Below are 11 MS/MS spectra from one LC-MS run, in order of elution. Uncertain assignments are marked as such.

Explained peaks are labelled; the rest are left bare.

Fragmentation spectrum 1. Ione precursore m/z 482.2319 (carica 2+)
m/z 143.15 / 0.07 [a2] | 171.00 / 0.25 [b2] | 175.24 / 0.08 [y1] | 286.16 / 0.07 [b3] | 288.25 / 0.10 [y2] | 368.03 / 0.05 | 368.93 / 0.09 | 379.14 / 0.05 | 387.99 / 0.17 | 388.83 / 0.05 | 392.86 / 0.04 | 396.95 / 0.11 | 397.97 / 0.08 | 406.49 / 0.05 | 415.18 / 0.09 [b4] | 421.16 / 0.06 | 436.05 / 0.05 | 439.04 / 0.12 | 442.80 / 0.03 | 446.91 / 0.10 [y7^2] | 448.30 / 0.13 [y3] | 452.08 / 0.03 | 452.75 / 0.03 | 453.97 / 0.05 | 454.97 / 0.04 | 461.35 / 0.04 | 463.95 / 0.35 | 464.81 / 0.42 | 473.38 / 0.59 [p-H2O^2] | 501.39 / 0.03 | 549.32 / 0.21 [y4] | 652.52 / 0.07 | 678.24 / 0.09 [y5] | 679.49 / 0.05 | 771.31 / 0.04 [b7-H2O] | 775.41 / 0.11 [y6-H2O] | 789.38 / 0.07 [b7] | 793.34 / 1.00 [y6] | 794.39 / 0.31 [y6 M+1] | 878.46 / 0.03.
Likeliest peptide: AVDETC[Carbamidomethyl]IR, probability 0.99
Elemental formula: C38H66N12O15S; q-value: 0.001; Precursor neutral mass: 962.449 Da

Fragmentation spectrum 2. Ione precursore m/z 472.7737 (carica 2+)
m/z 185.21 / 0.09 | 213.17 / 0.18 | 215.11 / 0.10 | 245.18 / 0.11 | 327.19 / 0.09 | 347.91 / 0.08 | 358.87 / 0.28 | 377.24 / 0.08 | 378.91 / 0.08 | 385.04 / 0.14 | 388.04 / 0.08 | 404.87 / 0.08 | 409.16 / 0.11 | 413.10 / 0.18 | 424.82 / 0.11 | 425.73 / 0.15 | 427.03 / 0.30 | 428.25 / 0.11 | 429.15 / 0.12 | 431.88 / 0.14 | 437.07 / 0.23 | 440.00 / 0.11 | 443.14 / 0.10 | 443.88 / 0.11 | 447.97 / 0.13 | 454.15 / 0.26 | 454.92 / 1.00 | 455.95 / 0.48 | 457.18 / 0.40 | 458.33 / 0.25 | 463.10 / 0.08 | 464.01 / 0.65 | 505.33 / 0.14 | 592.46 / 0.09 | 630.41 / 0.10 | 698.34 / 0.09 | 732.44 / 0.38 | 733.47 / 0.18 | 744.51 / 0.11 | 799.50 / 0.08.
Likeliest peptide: unidentified
Precursor neutral mass: 943.533 Da

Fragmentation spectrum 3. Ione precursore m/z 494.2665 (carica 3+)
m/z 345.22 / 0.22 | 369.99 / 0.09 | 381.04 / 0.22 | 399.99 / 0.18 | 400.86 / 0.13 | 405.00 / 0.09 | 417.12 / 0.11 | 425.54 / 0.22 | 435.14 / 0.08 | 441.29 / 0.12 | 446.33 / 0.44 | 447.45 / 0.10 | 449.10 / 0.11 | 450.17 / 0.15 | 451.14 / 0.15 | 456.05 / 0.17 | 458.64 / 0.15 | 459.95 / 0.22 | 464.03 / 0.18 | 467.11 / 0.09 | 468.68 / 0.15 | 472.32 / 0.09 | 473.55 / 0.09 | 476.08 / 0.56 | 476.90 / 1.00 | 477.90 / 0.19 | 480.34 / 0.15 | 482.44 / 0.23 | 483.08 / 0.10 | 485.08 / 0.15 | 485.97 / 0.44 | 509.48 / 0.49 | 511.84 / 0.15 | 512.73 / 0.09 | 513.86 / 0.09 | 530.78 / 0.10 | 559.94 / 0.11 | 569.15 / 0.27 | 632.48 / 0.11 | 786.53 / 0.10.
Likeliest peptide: none found
Precursor neutral mass: 1479.778 Da

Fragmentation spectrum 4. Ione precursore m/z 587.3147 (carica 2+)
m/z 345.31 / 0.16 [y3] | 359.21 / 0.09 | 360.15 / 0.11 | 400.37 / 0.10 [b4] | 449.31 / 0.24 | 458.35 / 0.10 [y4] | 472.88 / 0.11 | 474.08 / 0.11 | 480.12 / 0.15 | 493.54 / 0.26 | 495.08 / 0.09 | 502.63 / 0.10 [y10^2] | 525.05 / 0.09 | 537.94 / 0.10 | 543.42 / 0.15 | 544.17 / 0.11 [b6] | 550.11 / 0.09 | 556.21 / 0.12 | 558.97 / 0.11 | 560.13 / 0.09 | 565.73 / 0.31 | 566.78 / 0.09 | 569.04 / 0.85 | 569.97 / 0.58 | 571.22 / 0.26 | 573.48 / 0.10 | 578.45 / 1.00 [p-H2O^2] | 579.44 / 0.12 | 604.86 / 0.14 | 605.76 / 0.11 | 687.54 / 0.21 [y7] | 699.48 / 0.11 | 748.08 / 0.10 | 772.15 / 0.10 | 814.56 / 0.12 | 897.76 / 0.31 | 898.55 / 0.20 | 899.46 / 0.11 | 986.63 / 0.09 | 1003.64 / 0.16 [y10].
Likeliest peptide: AVDNSGTALGLR, probability 0.80
Precursor neutral mass: 1172.615 Da

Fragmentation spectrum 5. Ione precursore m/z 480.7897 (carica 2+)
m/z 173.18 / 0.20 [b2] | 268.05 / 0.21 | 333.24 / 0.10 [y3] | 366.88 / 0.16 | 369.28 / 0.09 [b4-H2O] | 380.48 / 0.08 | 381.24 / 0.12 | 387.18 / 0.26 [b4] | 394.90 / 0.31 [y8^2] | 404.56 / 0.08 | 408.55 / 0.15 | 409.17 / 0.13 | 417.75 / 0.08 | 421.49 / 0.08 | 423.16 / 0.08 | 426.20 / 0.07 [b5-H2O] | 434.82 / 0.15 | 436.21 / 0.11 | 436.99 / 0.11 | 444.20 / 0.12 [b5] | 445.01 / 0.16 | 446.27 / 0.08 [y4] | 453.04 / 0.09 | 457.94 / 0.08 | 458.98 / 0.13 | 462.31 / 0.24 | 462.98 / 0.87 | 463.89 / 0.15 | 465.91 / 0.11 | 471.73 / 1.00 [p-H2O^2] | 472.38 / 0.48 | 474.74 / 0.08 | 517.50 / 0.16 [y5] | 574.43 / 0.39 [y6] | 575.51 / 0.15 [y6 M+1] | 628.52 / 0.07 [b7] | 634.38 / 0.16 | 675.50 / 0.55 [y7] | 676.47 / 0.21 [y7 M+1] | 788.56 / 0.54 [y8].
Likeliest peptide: ATITGALSVK, probability 0.99
Elemental formula: C42H77N11O14; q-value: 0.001; Organism: Acanthamoeba castellanii; Precursor neutral mass: 959.565 Da

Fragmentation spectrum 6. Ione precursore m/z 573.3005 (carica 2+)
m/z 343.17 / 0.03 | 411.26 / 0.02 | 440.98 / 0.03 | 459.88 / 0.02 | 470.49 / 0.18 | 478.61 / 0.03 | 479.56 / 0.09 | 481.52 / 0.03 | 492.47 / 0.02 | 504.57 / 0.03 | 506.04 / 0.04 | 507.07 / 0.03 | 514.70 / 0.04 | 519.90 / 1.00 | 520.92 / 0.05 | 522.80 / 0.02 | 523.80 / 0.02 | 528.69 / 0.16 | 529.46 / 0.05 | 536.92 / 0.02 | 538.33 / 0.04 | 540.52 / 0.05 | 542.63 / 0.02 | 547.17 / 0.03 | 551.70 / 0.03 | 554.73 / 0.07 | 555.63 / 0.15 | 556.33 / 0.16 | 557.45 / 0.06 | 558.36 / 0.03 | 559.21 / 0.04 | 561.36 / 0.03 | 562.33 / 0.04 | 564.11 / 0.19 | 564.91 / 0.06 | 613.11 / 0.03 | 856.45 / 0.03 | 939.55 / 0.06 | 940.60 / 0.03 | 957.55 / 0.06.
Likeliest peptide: none found
Precursor neutral mass: 1144.586 Da

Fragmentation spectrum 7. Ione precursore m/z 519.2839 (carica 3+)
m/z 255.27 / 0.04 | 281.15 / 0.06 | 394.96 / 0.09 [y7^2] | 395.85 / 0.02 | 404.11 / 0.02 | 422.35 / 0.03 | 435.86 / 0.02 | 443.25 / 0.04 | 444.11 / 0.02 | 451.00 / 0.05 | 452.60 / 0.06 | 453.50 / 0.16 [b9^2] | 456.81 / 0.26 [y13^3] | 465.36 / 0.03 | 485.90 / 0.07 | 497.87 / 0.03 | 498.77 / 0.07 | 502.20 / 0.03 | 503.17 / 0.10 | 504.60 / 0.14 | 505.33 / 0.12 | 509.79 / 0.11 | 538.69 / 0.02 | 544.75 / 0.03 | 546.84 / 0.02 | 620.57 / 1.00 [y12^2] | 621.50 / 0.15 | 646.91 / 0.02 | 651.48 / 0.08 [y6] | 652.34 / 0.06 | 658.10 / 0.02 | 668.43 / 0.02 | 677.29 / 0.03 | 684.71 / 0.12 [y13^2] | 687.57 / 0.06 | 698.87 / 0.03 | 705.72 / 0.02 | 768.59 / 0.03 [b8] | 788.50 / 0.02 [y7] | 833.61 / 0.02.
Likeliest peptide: TSKPLGAIHFGWGGK, probability 0.95
Elemental formula: C73H110N20O18; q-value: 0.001; Precursor neutral mass: 1554.830 Da

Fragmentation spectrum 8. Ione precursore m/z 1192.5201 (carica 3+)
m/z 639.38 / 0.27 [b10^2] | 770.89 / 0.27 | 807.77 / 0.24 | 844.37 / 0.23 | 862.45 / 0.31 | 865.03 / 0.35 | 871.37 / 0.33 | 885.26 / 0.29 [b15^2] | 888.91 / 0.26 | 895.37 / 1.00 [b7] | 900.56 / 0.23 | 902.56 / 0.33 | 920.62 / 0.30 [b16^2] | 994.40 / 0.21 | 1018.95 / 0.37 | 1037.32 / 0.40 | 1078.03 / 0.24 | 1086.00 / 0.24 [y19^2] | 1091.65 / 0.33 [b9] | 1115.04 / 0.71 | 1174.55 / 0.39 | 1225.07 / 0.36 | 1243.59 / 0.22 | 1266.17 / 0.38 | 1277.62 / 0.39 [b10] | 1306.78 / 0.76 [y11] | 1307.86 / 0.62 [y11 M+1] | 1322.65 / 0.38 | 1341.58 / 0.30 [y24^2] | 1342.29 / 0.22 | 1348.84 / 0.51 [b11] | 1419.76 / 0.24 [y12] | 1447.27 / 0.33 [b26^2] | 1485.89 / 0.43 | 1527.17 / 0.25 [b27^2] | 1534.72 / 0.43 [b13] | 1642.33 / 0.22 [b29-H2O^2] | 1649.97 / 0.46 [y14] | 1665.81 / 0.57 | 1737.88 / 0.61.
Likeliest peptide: FM[Oxidation]DRDDVPVWAGEAYASTEIDSGNYSC[Carbamidomethyl]TFQK, probability 0.90
Elemental formula: C155H223N39O55S2; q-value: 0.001; Organism: Acanthamoeba castellanii; Precursor neutral mass: 3574.538 Da

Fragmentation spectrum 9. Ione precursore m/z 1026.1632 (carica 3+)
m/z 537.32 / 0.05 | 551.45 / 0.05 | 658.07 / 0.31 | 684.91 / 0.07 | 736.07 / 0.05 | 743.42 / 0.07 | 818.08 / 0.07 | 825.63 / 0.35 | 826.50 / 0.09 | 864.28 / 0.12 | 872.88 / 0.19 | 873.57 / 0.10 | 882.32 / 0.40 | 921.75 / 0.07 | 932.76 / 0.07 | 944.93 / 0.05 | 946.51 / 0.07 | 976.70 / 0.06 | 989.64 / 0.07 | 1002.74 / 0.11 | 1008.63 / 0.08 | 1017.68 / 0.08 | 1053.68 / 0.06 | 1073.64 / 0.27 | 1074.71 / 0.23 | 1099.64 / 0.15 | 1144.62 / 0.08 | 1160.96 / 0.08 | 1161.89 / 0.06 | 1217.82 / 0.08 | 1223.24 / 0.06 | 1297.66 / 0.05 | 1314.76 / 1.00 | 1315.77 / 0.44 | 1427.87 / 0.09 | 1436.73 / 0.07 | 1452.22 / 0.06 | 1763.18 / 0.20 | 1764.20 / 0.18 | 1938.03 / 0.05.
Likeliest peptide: unidentified
Precursor neutral mass: 3075.468 Da

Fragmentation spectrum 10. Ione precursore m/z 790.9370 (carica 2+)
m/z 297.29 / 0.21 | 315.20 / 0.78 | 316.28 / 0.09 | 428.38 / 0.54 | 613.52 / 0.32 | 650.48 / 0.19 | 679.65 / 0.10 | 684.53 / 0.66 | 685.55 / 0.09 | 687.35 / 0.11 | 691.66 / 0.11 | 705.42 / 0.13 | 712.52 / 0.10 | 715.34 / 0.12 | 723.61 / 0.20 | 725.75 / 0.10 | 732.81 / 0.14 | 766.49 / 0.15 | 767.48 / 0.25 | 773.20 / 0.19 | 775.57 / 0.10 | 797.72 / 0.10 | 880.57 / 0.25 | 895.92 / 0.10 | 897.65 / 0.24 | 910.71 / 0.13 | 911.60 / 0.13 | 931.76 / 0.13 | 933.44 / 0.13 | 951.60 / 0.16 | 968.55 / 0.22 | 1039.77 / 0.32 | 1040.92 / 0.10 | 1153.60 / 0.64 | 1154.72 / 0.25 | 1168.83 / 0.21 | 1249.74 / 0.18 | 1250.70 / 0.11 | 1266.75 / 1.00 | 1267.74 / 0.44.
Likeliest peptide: no reliable match
Precursor neutral mass: 1579.859 Da

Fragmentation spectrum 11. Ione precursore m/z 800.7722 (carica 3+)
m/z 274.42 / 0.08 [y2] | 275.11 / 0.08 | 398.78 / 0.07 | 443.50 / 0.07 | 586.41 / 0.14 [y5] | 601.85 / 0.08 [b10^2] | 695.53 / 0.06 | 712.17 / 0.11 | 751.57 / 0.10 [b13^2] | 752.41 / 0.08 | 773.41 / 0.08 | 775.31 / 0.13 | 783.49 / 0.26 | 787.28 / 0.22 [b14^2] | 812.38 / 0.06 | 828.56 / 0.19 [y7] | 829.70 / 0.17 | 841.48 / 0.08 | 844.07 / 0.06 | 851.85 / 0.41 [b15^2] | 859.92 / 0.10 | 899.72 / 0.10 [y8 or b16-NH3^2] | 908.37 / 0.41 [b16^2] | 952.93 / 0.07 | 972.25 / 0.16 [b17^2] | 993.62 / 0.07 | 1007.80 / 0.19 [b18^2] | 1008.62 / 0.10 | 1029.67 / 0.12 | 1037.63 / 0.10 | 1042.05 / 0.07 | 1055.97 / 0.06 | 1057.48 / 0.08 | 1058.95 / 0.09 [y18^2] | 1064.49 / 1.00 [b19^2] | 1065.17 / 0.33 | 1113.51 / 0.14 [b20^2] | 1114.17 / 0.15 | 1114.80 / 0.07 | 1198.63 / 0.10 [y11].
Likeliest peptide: AVLPFRPEEYADLAELQALVR, probability 0.95
Elemental formula: C110H174N28O32; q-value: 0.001; Organism: Acanthamoeba castellanii; Precursor neutral mass: 2399.295 Da

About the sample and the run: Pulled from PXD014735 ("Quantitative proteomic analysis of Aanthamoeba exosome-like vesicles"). Biological source: Acanthamoeba castellanii. Experimental condition: strain: ATCC 30010; material: extracellular vesicles from culture supernatant; medium: PYG medium (proteose peptone yeast extract glucose); extract: exosome-like vesicle protein, trypsin digest, desalted. For digestion, trypsin was used. MS2 spectra: CID, acquired on LTQ Orbitrap. Fragment masses are of low resolution, good to about 0.5 m/z.